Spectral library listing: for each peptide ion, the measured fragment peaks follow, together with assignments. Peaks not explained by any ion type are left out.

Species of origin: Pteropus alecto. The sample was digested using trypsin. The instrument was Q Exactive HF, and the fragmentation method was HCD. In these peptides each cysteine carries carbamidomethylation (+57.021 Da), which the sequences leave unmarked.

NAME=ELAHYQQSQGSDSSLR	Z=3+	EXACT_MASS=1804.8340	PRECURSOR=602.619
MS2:
    101.071 36 (Q immonium)
    102.055 9 (a(1))
    110.072 53 (H immonium)
    136.076 57 (Y immonium)
    173.129 5 (int. SL-CO)
    175.071 5 (int. SS)
    175.119 32 (y(1))
    181.108 5 (int. AH-CO)
    198.087 11 (int. QS-H2O)
    201.124 5 (int. SL)
    209.103 13 (int. AH)
    215.139 23 (a(2))
    216.098 11 (int. QS)
    225.123 6 (b(2)-H2O)
    271.176 6 (y(2)-NH3)
    288.202 6 (y(2))
    292.129 7 (int. YQ)
    375.235 11 (y(3))
    416.203 7 (y(8)-H2O++)
    433.219 26 (b(4)-H2O)
    451.229 7 (b(4))
    462.266 47 (y(4))
    470.218 10 (b(8)-H2O++)
    500.227 5 (int. AHYQ)
    577.293 18 (y(5))
    596.281 17 (b(5)-H2O)
    664.325 19 (y(6))
    703.335 8 (y(7)-H2O)
    721.348 100 (y(7))
    724.341 23 (b(6)-H2O)
    742.353 15 (b(6))
    831.391 6 (y(8)-H2O)
    832.382 21 (y(8)-NH3)
    849.406 17 (y(8))
    852.396 10 (b(7)-H2O)
    870.403 5 (b(7))
    919.405 6 (y(9)-NH3)
    936.429 16 (y(9))
    939.424 10 (b(8)-H2O)
    957.437 6 (b(8))
P(correct): 0.99